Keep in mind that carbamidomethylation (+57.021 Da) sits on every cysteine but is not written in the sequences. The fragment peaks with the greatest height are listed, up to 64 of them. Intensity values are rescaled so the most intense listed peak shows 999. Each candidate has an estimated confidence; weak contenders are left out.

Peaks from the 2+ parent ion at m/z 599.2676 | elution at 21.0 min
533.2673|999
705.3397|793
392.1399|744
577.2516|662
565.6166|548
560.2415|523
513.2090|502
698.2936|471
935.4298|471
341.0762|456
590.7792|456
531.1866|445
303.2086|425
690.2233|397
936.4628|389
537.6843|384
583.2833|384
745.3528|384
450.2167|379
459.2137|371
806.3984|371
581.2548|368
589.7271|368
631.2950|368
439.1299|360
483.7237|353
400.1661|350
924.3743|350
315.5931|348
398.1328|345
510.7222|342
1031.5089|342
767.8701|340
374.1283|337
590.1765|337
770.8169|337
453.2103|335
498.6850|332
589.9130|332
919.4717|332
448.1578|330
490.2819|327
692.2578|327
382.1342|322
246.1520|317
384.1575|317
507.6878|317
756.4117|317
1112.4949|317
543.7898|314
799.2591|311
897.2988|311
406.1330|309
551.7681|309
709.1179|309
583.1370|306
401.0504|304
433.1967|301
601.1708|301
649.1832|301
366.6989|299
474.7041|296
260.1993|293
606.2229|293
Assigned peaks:
y2: 303.2086
y4: 533.2673
y6: 705.3397
y7: 806.3984
y8: 935.4298
b3: 392.1399
y8-H2O²⁺: 459.2137
b3-H2O: 374.1283
Match: FDETTADDRK
Certainty: 0.99
Modifications: none
Precursor mass error: -8.6 ppm
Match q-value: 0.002
Measured neutral mass: 1196.521 Da
Specificity: one end was not made by the enzyme

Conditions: Recorded for this sample: organism: Macaca fascicularis; material: sperm. The digest was prepared with trypsin. Acquisition was done on timsTOF Pro.